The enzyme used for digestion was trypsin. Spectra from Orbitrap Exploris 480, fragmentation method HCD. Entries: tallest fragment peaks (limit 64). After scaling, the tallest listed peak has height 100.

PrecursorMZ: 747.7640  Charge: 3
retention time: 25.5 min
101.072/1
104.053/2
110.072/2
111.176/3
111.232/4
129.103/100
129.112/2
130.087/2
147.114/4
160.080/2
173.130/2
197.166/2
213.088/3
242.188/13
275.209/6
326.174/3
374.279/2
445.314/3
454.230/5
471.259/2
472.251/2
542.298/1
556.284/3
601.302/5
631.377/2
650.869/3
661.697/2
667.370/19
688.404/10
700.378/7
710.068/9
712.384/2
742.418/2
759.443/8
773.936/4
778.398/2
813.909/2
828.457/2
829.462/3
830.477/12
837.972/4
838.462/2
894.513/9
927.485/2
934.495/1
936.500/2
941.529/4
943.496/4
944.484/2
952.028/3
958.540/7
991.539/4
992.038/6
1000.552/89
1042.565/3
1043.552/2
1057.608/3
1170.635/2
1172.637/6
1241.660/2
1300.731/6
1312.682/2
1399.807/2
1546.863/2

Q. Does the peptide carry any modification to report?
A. No, none.

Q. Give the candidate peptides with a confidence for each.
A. IKPDLQFVKDVQAAGGEAVKK
Assignment confidence: 0.99
Alternatives: -

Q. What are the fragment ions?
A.
101.072,imm(Q)
129.103,y1-H2O
130.087,y1-NH3
147.114,y1
213.088,internal PD
242.188,b2
275.209,y2
326.174,internal PDL
374.279,y3
445.314,y4
454.230,internal PDLQ
471.259,y10-NH3^2
601.302,internal PDLQF
631.377,y6
650.869,y13^2
667.370,y19^3
688.404,y7
710.068,y20^3
742.418,y8-NH3
759.443,y8
773.936,y15^2
829.462,y16-NH3^2
830.477,y9
837.972,y16^2
894.513,y17^2
934.495,b18^2
952.028,y18^2
958.540,y10
991.539,y19-H2O^2
992.038,y19-NH3^2
1000.552,y19^2
1057.608,y11
1172.637,y12
1300.731,y13
1399.807,y14
1546.863,y15